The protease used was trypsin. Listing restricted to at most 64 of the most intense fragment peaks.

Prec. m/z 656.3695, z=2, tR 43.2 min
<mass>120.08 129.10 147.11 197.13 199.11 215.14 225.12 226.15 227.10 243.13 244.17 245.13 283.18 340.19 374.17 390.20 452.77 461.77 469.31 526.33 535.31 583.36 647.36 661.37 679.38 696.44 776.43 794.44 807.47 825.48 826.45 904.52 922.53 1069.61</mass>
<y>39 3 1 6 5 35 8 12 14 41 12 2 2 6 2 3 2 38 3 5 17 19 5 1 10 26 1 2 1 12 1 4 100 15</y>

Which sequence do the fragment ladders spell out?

Precursor neutral mass is 1310.724 Da (m/z 656.3695, charge state 2+).

From a start of water plus a proton (19.018), the y ions read from the C-terminal end:
y1 147.11: +128.09 = K
y2 244.17: +97.06 = P
y4 469.31: +225.14 = perhaps K + P (order unknown)
y5 526.33: +57.02 = G
y6 583.36: +57.03 = G
y7 696.44: +113.08 = L/I
y8 825.48: +129.04 = E
y9 922.53: +97.05 = P
y10 1069.61: +147.08 = F
Final y -> MH+: 242.12 = perhaps E + L/I, or K + N (order unknown)

For the b series, read from the N-terminus and start from a proton (1.007):
b2 243.13: +242.12 = perhaps E + L/I, or K + N (order unknown)
b3 390.20: +147.07 = F

These steps get as far as <gap 242.12>FPELGG<gap 225.14>PK, leaving the gaps open. I and L are not distinguished.

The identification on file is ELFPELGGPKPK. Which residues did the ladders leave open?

EL accounts for the 242.12 gap (calc. 242.127).
PK accounts for the 225.14 gap (calc. 225.148).
Calculated mass 1310.723 Da; observed 1310.724 Da.

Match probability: 0.99
Peaks accounted for: y1 (147.11); y2 (244.17); y4 (469.31); y5 (526.33); y6 (583.36); y7 (696.44); y8 (825.48); y9 (922.53); y9++ (461.77); y10 (1069.61); y10++ (535.31); b2 (243.13); b3 (390.20); y1-H2O (129.10); y2-H2O (226.15); y8-H2O (807.47); y9-H2O (904.52); y9-H2O++ (452.77); b2-H2O (225.12); a2 (215.14); precursor-H2O++ (647.36); int(PE-CO) (199.11); int(PE) (227.10); int(FP) (245.13); int(GPK) (283.18); int(FPE) (374.17); imm F (120.08)